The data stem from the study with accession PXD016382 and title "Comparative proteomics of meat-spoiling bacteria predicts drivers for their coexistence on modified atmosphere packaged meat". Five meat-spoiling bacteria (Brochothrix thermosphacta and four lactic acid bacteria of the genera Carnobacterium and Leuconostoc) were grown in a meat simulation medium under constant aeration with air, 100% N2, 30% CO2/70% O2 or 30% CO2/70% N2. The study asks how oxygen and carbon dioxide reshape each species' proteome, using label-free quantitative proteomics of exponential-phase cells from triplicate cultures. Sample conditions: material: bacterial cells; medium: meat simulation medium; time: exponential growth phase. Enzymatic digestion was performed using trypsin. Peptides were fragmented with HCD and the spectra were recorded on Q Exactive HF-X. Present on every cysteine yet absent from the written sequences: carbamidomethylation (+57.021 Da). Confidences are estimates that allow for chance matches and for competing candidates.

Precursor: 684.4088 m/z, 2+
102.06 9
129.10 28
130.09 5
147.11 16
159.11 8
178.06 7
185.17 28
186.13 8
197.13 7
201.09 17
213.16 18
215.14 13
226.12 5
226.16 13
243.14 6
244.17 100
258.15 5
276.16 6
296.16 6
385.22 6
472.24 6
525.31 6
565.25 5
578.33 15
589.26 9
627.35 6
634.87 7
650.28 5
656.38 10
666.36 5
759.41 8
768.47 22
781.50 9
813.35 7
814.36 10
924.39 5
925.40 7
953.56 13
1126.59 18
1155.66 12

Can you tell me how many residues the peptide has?
Number of residues: 13.

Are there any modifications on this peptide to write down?
No, there is none to report.

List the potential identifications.
VLSDGKPVNLTPK, secure, 99%

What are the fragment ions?
129.10 y1-H2O, 130.09 y1-NH3, 147.11 y1, 185.17 a2, 186.13 internal-GK, 197.13 internal-PV, 213.16 b2, 215.14 internal-LT, 226.16 y2-H2O, 244.17 y2, 525.31 internal-PVNLT, 578.33 y11^2, 634.87 y12^2, 768.47 y7, 1155.66 y11